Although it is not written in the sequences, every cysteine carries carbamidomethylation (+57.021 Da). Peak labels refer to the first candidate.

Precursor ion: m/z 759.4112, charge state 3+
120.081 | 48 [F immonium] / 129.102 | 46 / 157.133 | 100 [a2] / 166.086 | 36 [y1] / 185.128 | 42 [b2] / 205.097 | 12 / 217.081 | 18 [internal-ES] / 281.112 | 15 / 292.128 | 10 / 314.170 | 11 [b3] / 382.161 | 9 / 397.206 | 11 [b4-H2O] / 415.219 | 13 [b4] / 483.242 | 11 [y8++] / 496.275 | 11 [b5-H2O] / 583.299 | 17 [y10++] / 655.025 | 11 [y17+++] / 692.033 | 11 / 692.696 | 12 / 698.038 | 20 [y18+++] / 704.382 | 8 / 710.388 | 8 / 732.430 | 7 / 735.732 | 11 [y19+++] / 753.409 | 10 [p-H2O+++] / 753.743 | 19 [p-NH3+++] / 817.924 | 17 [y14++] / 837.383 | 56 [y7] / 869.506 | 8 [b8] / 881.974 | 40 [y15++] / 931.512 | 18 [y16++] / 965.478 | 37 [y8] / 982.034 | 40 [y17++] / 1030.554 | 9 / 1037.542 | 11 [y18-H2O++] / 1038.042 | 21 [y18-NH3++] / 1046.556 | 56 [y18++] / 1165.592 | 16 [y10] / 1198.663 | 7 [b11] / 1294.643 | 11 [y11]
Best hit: AIETVKNLLESLKGNRTENF (confidence 99%)
Modified residues: none | Molecular formula: C99H166N28O33 | Calculated monoisotopic mass: 2275.2172 Da | Precursor error: -2.4 ppm | Explained intensity: 83% | Bond coverage: 13 of 19 | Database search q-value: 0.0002 | Protein match: Poly(A) RNA polymerase, mitochondrial (MTPAP, Q9NVV4) | Location: 550-569 | Protein's organism: Homo sapiens | Precursor neutral mass: 2275.212 Da | Order not shown by the fragments: N7-L8, G14-N19

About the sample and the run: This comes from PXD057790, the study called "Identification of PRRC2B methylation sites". Species of origin: Homo sapiens. The sample: strain: HEK 293T; extract: chymotrypsin digest. The digesting enzyme was chymotrypsin. MS instrument: Q Exactive | fragmentation: HCD.